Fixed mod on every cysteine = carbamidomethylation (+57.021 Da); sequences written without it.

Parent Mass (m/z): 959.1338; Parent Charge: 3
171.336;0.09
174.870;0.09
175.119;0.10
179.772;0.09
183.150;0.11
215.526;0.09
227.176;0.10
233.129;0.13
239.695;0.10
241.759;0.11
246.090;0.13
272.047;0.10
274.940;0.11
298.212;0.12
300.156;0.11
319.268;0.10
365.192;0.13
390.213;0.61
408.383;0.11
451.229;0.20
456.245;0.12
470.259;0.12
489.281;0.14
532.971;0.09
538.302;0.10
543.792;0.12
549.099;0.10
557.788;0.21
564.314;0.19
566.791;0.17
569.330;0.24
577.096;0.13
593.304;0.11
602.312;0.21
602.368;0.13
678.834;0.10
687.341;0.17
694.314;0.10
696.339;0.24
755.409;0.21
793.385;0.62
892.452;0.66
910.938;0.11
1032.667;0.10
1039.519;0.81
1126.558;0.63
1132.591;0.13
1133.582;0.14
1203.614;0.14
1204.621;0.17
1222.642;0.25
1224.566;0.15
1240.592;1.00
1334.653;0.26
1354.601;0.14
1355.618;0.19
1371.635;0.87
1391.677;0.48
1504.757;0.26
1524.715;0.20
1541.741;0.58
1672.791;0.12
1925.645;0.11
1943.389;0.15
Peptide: unassigned

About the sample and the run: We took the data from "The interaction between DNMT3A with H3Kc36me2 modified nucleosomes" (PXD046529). Source species: Homo sapiens. The sample: material: recombinant DNMT3A1 (1-427) in complex with H3Kc36me2 nucleosomes; treatment: EDC/sulfo-NHS cross-linking; extract: gel bands above DNMT3A1 1-427, tryptic digest. enzyme=trypsin. MS used: Orbitrap Fusion Lumos.